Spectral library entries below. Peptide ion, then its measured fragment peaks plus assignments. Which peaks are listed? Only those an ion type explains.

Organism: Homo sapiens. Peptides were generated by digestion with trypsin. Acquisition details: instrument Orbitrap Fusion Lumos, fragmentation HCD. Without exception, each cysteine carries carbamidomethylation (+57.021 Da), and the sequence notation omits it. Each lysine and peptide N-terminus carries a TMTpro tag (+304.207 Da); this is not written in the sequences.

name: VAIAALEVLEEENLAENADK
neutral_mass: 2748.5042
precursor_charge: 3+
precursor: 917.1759
mz: [451.321, 566.348, 588.406, 659.442, 730.478, 751.428, 843.564, 880.471, 951.508, 972.606, 1071.676, 1184.762]
height: [46, 50, 38, 48, 100, 22, 31, 56, 65, 97, 42, 30]
label: ["y1", "y2", "b3", "b4", "b5", "y4", "b6", "y5", "y6", "b7", "b8", "b9"]
Confidence in the match: 0.99

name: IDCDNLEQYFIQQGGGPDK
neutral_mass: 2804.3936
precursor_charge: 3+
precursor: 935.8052
mz: [120.081, 136.076, 240.098, 242.150, 257.124, 258.108, 305.214, 332.203, 418.299, 451.320, 533.326, 536.789, 566.347, 663.400, 693.356, 720.421, 777.443, 808.383, 834.464, 922.426, 945.498, 962.523, 1035.510, 1073.557, 1090.581, 1164.552, 1292.611, 1455.674, 1602.744, 1603.746]
height: [15, 26, 21, 11, 10, 11, 12, 16, 28, 63, 26, 11, 13, 61, 13, 35, 36, 30, 100, 77, 22, 20, 53, 24, 19, 68, 58, 26, 17, 22]
label: ["imm. F", "imm. Y", "int. EQ-H2O", "int. IQ", "int. QQ", "int. EQ", "cleaved tag", "y3 2+", "b1", "y1", "b2", "y8-H2O 2+", "y2", "y3", "b3", "y4", "y5", "b4", "y6", "b5", "y7-NH3", "y7", "b6", "y8-NH3", "y8", "b7", "b8", "b9", "b10", "b10 M+1"]
Confidence in the match: 0.99